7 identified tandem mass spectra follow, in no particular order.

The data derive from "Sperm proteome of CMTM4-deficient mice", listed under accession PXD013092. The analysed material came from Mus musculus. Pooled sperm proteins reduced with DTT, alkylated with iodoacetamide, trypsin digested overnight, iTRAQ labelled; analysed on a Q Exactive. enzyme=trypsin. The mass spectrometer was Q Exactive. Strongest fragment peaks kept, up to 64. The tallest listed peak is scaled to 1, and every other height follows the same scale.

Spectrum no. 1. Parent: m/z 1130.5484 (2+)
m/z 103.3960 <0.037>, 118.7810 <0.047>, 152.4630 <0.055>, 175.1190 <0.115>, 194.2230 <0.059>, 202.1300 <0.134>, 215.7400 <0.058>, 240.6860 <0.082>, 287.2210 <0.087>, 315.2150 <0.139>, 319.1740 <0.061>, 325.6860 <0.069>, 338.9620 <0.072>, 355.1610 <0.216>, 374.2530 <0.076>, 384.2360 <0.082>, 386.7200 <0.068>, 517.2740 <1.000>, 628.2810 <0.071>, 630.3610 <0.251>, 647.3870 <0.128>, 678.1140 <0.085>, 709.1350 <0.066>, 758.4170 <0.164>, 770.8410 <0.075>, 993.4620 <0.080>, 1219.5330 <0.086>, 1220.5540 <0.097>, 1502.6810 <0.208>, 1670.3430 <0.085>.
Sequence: [iTRAQ4plex]-GLSDLQPWPEQMAIAC[Carbamidomethyl]GSR
Estimated probability: 0.99
Mods: an iTRAQ 4-plex tag on the N-terminus and carbamidomethylation on C16
Elemental formula: C94[13C]3H154N27[15N]O30S2
Backbone bonds with an ion: 8 of 18
Stretches of unproven order: S3-D4, P7-E10, Q11-C16, G17-S18
Assignments: 517.2740 [b(4)], 630.3610 [b(5)], 355.1610 [int PEQ], 1502.6810 [y(13)], 758.4170 [b(6)], 315.2150 [b(2)], 202.1300 [b(1)], 175.1190 [y(1)], 287.2210 [a(2)], 384.2360 [b(3)-H2O], 993.4620 [y(9)], 374.2530 [a(3)], 319.1740 [y(3)]

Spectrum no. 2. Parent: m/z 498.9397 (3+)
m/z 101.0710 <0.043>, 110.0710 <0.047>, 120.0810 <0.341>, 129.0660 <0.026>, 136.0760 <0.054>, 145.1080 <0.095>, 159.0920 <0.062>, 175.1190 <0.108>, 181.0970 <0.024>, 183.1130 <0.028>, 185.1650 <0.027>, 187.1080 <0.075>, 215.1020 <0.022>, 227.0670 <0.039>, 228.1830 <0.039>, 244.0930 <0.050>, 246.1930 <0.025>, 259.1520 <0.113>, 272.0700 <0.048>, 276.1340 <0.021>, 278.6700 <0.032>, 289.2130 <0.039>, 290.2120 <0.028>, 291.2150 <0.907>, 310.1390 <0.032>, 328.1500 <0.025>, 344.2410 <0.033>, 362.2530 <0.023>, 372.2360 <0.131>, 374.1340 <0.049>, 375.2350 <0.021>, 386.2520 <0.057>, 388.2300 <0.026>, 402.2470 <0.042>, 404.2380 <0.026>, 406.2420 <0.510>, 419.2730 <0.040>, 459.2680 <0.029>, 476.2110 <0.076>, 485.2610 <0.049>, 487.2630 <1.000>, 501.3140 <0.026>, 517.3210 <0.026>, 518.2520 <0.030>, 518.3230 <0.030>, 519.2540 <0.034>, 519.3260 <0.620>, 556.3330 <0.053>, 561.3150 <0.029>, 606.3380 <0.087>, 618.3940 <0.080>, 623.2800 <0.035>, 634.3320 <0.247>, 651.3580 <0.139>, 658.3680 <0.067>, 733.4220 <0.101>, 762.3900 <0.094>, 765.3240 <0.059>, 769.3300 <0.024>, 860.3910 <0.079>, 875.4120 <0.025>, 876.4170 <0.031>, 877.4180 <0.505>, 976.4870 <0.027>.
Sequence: [iTRAQ4plex]-NLDFQDVLDK[iTRAQ4plex]
Estimated probability: 0.99
Mods: an iTRAQ 4-plex tag on the N-terminus and an iTRAQ 4-plex tag on K10
Elemental formula: C61[13C]6H107N15[15N]2O21
Backbone bonds with an ion: 9 of 9
Stretches of unproven order: none
Assignments: 487.2630 [b(3)], 291.2150 [y(1)], 519.3260 [y(3)], 406.2420 [y(2)], 877.4180 [b(6)], 120.0810 [imm F], 634.3320 [b(4)], 372.2360 [b(2)], 259.1520 [b(1)], 733.4220 [y(5)], 145.1080 [whole tag], 762.3900 [b(5)], 606.3380 [a(4)], 618.3940 [y(4)], 860.3910 [b(6)-NH3], 187.1080 [int DV-CO], 244.0930 [int QD], 101.0710 [imm Q], 344.2410 [a(2)], 459.2680 [a(3)], 976.4870 [b(7)], 501.3140 [y(3)-H2O], 388.2300 [y(2)-H2O], 215.1020 [int DV], 276.1340 [int FQ]

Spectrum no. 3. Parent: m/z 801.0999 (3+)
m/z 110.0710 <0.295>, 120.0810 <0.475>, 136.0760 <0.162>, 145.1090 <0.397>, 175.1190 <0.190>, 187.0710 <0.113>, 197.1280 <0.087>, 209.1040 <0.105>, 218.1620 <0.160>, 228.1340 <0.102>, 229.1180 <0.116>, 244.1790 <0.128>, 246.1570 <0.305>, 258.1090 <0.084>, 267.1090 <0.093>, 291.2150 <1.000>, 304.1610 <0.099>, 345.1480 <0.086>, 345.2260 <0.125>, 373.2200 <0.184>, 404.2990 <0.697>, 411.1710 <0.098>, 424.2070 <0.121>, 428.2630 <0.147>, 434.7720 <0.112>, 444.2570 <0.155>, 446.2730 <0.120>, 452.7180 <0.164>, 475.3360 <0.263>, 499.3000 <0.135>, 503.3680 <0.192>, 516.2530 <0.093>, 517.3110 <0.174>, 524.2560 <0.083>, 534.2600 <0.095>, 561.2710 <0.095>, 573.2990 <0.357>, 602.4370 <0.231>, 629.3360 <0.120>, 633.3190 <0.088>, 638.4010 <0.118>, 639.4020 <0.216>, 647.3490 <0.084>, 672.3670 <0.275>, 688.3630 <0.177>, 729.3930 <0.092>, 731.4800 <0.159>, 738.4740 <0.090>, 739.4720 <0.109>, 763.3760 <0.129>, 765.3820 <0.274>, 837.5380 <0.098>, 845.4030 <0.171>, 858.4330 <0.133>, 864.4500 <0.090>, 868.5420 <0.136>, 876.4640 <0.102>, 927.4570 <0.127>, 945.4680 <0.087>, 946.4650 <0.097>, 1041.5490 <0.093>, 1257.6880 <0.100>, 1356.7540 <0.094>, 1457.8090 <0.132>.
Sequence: [iTRAQ4plex]-VEAEVGESLFQEAHEVVLK[iTRAQ4plex]
Estimated probability: 0.99
Mods: an iTRAQ 4-plex tag on the N-terminus and an iTRAQ 4-plex tag on K19
Elemental formula: C102[13C]6H173N25[15N]2O34
Backbone bonds with an ion: 14 of 18
Stretches of unproven order: L9-A13
Assignments: 291.2150 [y(1)], 404.2990 [y(2)], 120.0810 [imm F], 145.1090 [whole tag], 573.2990 [b(4)], 110.0710 [imm H], 672.3670 [b(5)], 602.4370 [y(4)], 503.3680 [y(3)], 373.2200 [b(2)], 731.4800 [y(5)], 444.2570 [b(3)], 868.5420 [y(6)], 858.4330 [b(7)], 244.1790 [b(1)], 927.4570 [b(8)-H2O], 345.2260 [a(2)], 229.1180 [int EV], 187.0710 [int GE], 434.7720 [y(6)^2+], 209.1040 [int AH], 946.4650 [b(8) M+1], 267.1090 [int HE], 729.3930 [b(6)], 945.4680 [b(8)], 258.1090 [int QE]

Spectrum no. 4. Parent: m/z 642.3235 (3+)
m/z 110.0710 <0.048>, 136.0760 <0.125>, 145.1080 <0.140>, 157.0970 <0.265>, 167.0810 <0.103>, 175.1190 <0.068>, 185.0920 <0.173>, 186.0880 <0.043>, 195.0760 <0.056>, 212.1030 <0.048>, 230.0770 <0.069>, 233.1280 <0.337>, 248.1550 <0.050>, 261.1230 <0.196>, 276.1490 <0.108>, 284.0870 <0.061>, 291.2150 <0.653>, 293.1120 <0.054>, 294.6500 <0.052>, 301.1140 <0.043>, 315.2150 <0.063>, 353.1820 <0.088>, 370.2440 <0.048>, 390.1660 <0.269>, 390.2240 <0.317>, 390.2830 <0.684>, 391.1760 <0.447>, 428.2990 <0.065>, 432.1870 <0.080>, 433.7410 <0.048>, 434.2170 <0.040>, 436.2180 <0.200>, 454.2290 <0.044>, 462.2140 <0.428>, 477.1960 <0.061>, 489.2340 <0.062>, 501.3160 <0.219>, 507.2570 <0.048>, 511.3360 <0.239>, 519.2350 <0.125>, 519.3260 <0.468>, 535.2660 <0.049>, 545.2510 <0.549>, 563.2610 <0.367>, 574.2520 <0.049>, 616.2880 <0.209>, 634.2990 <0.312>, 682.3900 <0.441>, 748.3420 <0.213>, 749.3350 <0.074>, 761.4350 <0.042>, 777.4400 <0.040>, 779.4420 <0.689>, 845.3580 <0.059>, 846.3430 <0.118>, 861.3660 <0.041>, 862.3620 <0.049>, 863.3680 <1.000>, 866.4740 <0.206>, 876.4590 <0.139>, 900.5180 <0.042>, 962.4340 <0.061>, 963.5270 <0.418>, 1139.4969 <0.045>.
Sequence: [iTRAQ4plex]-MDATANDVPSPYEVK[iTRAQ4plex]
Estimated probability: 0.99
Mods: an iTRAQ 4-plex tag on the N-terminus and an iTRAQ 4-plex tag on K15
Elemental formula: C78[13C]6H133N19[15N]2O28S
Backbone bonds with an ion: 14 of 14
Stretches of unproven order: none
Assignments: 863.3680 [b(7)], 779.4420 [y(5)], 390.2830 [y(2)], 291.2150 [y(1)], 545.2510 [b(4)-H2O], 519.3260 [y(3)], 391.1760 [b(2)], 682.3900 [y(4)], 462.2140 [b(3)], 963.5270 [y(7)], 563.2610 [b(4)], 233.1280 [int PY-CO], 390.2240 [y(5)^2+], 634.2990 [b(5)], 390.1660 [int PYE], 157.0970 [int PS-CO], 501.3160 [y(3)-H2O], 748.3420 [b(6)], 616.2880 [b(5)-H2O], 866.4740 [y(6)], 261.1230 [int PY], 185.0920 [int PS], 145.1080 [whole tag], 136.0760 [imm Y], 846.3430 [b(7)-NH3], 276.1490 [b(1)], 167.0810 [int PS-H2O], 230.0770 [int ND], 489.2340 [int PYEV], 962.4340 [b(8)], 477.1960 [int SPYE], 845.3580 [b(7)-H2O], 293.1120 [int YE], 248.1550 [a(1)], 574.2520 [int PSPYE], 535.2660 [a(4)], 433.7410 [y(6)^2+], 301.1140 [int AND], 186.0880 [int AN], 761.4350 [y(5)-H2O], 434.2170 [a(3)]

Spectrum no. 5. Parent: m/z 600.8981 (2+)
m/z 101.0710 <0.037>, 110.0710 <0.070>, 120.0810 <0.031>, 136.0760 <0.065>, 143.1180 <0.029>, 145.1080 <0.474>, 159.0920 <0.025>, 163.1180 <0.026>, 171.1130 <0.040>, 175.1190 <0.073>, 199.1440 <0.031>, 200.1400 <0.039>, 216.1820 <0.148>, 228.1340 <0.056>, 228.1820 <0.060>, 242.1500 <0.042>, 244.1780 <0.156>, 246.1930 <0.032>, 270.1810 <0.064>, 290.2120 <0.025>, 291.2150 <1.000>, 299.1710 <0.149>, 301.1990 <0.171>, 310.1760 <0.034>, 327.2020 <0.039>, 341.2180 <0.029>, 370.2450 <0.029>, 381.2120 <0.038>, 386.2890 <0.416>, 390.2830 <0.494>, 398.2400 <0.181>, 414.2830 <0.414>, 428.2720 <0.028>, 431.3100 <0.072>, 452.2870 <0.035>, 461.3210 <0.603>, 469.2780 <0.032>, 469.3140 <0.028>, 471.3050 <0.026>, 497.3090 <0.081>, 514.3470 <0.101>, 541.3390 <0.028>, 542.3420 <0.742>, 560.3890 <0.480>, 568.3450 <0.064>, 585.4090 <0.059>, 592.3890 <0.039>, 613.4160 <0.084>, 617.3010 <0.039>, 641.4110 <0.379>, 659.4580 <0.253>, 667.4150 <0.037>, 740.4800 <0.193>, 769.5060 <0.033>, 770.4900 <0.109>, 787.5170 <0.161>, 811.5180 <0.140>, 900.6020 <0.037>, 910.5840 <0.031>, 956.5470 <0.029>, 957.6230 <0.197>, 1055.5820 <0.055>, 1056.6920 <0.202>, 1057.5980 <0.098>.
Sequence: [iTRAQ4plex]-VGLQVVAVK[iTRAQ4plex]
Estimated probability: 0.99
Mods: an iTRAQ 4-plex tag on the N-terminus and an iTRAQ 4-plex tag on K9
Elemental formula: C50[13C]6H101N13[15N]2O13
Backbone bonds with an ion: 8 of 8
Stretches of unproven order: none
Assignments: 291.2150 [y(1)], 542.3420 [b(4)], 461.3210 [y(3)], 390.2830 [y(2)], 560.3890 [y(4)], 145.1080 [whole tag], 386.2890 [a(3)], 414.2830 [b(3)], 641.4110 [b(5)], 659.4580 [y(5)], 957.6230 [y(8)], 740.4800 [b(6)], 398.2400 [int GLQV], 301.1990 [b(2)], 787.5170 [y(6)], 244.1780 [b(1)], 299.1710 [int GLQ], 216.1820 [a(1)], 811.5180 [b(7)], 770.4900 [y(6)-NH3], 514.3470 [a(4)], 613.4160 [a(5)], 270.1810 [int VVA], 228.1340 [int QV], 242.1500 [int LQ], 171.1130 [int GL], 592.3890 [precursor-NH3^2+], 200.1400 [int QV-CO], 327.2020 [int QVV], 900.6020 [y(7)], 101.0710 [imm Q], 199.1440 [int VV], 910.5840 [b(8)], 341.2180 [int LQV], 143.1180 [int GL-CO]

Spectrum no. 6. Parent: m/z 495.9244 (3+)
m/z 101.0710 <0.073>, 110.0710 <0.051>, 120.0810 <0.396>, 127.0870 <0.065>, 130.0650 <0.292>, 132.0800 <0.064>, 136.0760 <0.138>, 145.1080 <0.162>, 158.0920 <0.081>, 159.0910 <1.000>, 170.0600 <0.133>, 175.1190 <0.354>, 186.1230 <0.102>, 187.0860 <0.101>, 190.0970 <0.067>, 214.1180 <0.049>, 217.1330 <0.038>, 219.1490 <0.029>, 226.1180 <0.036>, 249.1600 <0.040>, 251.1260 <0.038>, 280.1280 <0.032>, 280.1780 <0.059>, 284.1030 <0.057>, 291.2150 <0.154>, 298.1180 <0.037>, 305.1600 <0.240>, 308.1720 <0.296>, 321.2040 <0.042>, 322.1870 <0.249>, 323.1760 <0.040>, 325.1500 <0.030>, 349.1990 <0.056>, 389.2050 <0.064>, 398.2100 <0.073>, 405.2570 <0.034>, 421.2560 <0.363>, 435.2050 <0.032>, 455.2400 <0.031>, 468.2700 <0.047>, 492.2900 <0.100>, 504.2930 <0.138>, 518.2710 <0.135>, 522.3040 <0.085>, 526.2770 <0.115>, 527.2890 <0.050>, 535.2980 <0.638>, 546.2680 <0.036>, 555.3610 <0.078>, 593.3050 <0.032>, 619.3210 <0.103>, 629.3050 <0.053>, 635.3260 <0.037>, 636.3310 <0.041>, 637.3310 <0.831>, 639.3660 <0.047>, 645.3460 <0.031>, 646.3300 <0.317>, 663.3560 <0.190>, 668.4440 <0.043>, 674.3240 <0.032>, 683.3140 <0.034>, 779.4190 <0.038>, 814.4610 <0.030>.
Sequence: [iTRAQ4plex]-YITDWQNVFR
Estimated probability: 0.99
Mods: an iTRAQ 4-plex tag on the N-terminus
Elemental formula: C67[13C]3H100N17[15N]O18
Backbone bonds with an ion: 8 of 9
Stretches of unproven order: N7-V8
Assignments: 159.0910 [imm W], 637.3310 [b(4)], 535.2980 [y(4)], 120.0810 [imm F], 421.2560 [b(2)], 175.1190 [y(1)], 646.3300 [y(5)-NH3], 308.1720 [b(1)], 322.1870 [y(2)], 305.1600 [y(2)-NH3], 663.3560 [y(5)], 145.1080 [whole tag], 136.0760 [imm Y], 504.2930 [b(3)-H2O], 518.2710 [y(4)-NH3], 619.3210 [b(4)-H2O], 186.1230 [int NV-CO], 522.3040 [b(3)], 158.0920 [y(1)-NH3], 101.0710 [imm Q], 280.1780 [a(1)], 214.1180 [int NV]

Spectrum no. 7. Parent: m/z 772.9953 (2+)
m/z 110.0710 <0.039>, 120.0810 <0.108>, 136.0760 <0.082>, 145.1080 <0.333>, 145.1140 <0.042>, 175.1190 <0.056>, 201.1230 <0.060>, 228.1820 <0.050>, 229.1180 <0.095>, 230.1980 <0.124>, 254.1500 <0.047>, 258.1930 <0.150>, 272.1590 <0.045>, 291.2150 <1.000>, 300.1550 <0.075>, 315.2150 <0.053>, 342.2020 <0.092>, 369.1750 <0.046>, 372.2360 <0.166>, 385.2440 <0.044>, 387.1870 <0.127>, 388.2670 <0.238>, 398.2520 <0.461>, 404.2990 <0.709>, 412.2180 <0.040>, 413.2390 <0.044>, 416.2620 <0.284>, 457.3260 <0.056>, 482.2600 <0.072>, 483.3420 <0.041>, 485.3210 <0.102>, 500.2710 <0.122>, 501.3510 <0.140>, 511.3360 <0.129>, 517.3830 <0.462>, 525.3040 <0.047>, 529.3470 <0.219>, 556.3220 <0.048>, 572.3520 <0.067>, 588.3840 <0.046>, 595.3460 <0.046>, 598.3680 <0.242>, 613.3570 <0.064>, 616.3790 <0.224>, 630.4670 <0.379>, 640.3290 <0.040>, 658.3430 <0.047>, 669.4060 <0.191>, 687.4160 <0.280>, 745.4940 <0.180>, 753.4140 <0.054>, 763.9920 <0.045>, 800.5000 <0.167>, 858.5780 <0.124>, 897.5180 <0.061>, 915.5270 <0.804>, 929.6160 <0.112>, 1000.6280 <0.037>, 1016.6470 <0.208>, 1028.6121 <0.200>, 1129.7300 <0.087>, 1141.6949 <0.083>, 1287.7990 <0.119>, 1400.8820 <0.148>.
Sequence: [iTRAQ4plex]-LGTLSALDILIK[iTRAQ4plex]
Estimated probability: 0.99
Mods: an iTRAQ 4-plex tag on the N-terminus and an iTRAQ 4-plex tag on K12
Elemental formula: C66[13C]6H129N15[15N]2O19
Backbone bonds with an ion: 11 of 11
Stretches of unproven order: none
Assignments: 291.2150 [y(1)], 915.5270 [b(8)], 404.2990 [y(2)], 517.3830 [y(3)], 398.2520 [b(3)-H2O], 630.4670 [y(4)], 145.1080 [whole tag], 416.2620 [b(3)], 687.4160 [b(6)], 598.3680 [b(5)-H2O], 388.2670 [a(3)], 616.3790 [b(5)], 529.3470 [b(4)], 1016.6470 [y(8)], 1028.6121 [b(9)], 669.4060 [b(6)-H2O], 745.4940 [y(5)], 800.5000 [b(7)], 258.1930 [b(1)], 501.3510 [a(4)], 511.3360 [b(4)-H2O], 387.1870 [int SALD], 858.5780 [y(6)], 230.1980 [a(1)], 1287.7990 [y(11)], 929.6160 [y(7)], 229.1180 [int LD], 342.2020 [int LDI], 1129.7300 [y(9)], 1141.6949 [b(10)], 300.1550 [int ALD], 897.5180 [b(8)-H2O], 201.1230 [int LS], 315.2150 [b(2)], 254.1500 [int GTL-H2O], 588.3840 [a(5)], 763.9920 [precursor-H2O^2+], 272.1590 [int GTL], 385.2440 [int LSAL], 413.2390 [int ALDI]